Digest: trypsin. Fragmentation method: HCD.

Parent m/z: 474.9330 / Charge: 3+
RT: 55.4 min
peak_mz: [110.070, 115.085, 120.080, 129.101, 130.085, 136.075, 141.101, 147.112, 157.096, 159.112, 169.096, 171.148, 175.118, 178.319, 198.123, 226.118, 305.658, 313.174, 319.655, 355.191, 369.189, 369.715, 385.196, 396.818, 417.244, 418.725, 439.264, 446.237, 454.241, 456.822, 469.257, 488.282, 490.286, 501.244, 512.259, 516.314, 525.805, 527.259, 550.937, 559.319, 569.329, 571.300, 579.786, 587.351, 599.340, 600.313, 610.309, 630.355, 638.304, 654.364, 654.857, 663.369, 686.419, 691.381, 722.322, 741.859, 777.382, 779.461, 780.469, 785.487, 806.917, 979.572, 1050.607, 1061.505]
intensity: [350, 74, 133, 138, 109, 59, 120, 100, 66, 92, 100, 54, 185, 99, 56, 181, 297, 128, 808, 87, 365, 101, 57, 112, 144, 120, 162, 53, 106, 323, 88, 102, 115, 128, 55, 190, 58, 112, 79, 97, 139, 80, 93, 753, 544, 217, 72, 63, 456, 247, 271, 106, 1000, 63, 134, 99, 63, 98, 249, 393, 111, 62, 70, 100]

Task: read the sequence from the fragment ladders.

The precursor ion (m/z 474.9330, charge 3+) has a neutral mass of 1421.777 Da.

y series (read from the C-terminus; start 19.018, water plus a proton):
y1 175.118: +156.100 = R
y3 417.244: +242.126 = a gap that fits E + L/I, or K + N (order open)
y4 516.314: +99.070 = V
y5 587.351: +71.037 = A
y6 686.419: +99.068 = V
y7 785.487: +99.068 = V
y9 979.572: +194.085 = a gap that fits G + H (order open)
y10 1050.607: +71.035 = A
Subtract the last y ion from the whole peptide (MH+): 372.18 = perhaps W + W

b series from the N-terminal end, starting value H+ (1.007):
b2 226.118: +225.111 = a gap that fits P + Q (order open)
b(n) 501.244: +275.126 = a gap that fits F + Q, or K + M(+15.99) (order open)
b(n) 638.304: +137.060 = H

Given the precursor mass, the b ion at 226.118 and the y ion at 1050.607 break bonds that are 147.07 apart: F
Given the precursor mass, the b ion at 501.244 and the y ion at 979.572 break bonds that are 57.02 apart: G

Reading, N- to C-terminus: [225.111 Da]FAGHVVAV[242.126 Da]R (unresolved stretches are given as masses).

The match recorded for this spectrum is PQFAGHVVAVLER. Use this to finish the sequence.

225.111 Da is PQ, whose residues add up to 225.111.
242.126 Da is LE, whose residues add up to 242.127.
Calculated mass 1421.778 Da; observed 1421.777 Da.

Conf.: almost certain, 99%
Ion assignments:
110.070	imm. H
120.080	imm. F
175.118	y1
198.123	a2
226.118	b2
319.655	b6²⁺
369.189	b7²⁺
417.244	y3
418.725	b8²⁺
454.241	b9²⁺
469.257	precursor-NH3³⁺
490.286	y9²⁺
501.244	b5
516.314	y4
525.805	y10²⁺
587.351	y5
599.340	y11²⁺
610.309	a6
638.304	b6
654.364	y12-H2O²⁺
654.857	y12-NH3²⁺
663.369	y12²⁺
686.419	y6
785.487	y7
979.572	y9
1050.607	y10